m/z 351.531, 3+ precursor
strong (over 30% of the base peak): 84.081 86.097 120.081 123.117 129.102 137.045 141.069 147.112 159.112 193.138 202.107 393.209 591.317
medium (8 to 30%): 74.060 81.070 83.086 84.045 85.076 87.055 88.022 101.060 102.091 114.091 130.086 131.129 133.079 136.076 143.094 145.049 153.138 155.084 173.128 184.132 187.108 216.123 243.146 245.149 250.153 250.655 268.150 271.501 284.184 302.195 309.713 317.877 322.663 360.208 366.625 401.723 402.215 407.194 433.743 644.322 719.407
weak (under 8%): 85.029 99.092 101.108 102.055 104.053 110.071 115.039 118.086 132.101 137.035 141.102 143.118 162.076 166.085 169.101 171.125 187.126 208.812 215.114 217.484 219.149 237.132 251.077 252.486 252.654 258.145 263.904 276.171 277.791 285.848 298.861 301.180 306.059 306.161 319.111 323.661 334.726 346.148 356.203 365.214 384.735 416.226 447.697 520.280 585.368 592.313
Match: SVFKAIMEK, confident
Formula: C48H81N11O13S
Bonds covered: 6 of 8
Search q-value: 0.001
Taxon: Homo sapiens
Measured neutral mass: 1051.571 Da
Residues whose order the peaks leave open: S1-V2, M7-E8
Matched peaks: y1++ (74.060) | imm E-H2O (84.045) | imm K-NH3 (84.081) | imm L/I (86.097) | imm K (101.108) | imm E (102.055) | imm M (104.053) | imm F (120.081) | y1-H2O+ (129.102) | y1-NH3+ (130.086) | y1+ (147.112) | a2+ (159.112) | b2+ (187.108) | y2-H2O+ (258.145) | y6++ (360.208) | y3+ (407.194) | y7++ (433.743) | y4+ (520.280) | y5+ (591.317) | y6+ (719.407)

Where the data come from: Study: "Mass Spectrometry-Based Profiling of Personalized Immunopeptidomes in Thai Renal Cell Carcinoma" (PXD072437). The material is from Homo sapiens. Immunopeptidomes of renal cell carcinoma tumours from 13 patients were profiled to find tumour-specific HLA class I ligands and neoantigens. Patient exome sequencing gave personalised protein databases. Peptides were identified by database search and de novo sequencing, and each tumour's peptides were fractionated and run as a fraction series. Conditions of this sample: material: kidney tumour tissue; clinical group: renal cell carcinoma; extract: HLA class I immunopeptides (W6/32 immunoprecipitation); fraction: 3. No protease step here; the peptides were measured undigested. MS instrument: Q Exactive HF.